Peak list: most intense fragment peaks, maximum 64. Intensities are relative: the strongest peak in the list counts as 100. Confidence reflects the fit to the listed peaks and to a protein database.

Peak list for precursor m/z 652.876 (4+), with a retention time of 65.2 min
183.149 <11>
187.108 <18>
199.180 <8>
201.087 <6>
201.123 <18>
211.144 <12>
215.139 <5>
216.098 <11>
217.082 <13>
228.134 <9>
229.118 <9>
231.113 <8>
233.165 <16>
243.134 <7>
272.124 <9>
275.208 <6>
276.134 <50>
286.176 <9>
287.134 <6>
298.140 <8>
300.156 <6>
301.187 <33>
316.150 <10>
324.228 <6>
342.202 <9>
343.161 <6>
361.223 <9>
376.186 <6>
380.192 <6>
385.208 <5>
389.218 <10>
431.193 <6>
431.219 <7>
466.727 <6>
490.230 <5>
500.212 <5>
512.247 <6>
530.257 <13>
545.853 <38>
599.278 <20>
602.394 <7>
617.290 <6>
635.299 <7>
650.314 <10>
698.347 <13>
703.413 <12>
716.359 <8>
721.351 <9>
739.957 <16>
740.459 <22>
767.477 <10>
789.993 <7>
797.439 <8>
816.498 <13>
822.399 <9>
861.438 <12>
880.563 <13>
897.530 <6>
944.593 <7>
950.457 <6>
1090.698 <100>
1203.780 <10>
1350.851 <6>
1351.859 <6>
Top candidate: GSSQAVSVVTDVGAFIPILLHEIKK
Match probability: 0.99
Modified residues: none
Molecular formula: C119H198N30O35
Theoretical neutral mass: 2607.4636 Da
Matched intensity: 58%
Bonds covered: 12 of 24
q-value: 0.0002
Protein: Ornithine cyclodeaminase (MTH_867, O26953)
Location: 381-405
Taxon: Methanothermobacter thermautotrophicus
Measured neutral mass: 2607.475 Da
Fragment matches: 228.134 is int. VGA; 272.124 is int. DVG; 275.208 is y2; 276.134 is int. GAF; 286.176 is int. VSV; 287.134 is int. SQA; 298.140 is int. VTD-H2O; 316.150 is int. VTD; 324.228 is int. IPI; 343.161 is int. DVGA; 380.192 is int. LHE; 389.218 is int. GAFI; 431.193 is b5; 512.247 is b6-H2O; 530.257 is b6; 545.853 is y9^2+; 599.278 is b7-H2O; 602.394 is y10^2+; 617.290 is b7; 698.347 is b8-H2O; 703.413 is int. PILLHE; 716.359 is b8; 739.957 is y13^2+; 740.459 is y13^2+ isotope; 767.477 is y6; 880.563 is y7; 897.530 is y16^2+; 1090.698 is y9; 1203.780 is y10; 1350.851 is y11; 1351.859 is y11 isotope

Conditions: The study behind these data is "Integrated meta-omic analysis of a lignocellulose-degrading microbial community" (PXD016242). Sample conditions: organism: SEM1b microbial consortium (Ruminiclostridium thermocellum, Coprothermobacter proteolyticus, Methanothermobacter thermautotrophicus and others); material: cells from culture; medium: spruce cellulose medium; time: 23 h. enzyme=trypsin. The instrument was Q Exactive, and the fragmentation method was HCD.